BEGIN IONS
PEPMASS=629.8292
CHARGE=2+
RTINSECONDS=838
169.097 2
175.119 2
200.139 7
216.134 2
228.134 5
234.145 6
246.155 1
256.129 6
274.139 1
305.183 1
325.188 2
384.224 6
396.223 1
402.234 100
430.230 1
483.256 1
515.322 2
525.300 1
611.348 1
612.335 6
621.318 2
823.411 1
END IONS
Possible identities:
  AAHRFLEQMR (confidence 60%)
  none of these (confidence 40%)
Neutral mass: 1257.644 Da
Ions assigned:
175.119 → y(1)
621.318 → p-NH3++
823.411 → y(6)

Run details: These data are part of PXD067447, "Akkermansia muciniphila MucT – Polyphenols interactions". Organism: Akkermansia muciniphila ATCC BAA-835. Recorded for this sample: strain: MucT (ATCC BAA-835); material: cells; medium: basal medium; treatment: vehicle control; time: 12 h. Digested with trypsin. Instrument = Orbitrap Exploris 480; fragmentation = HCD.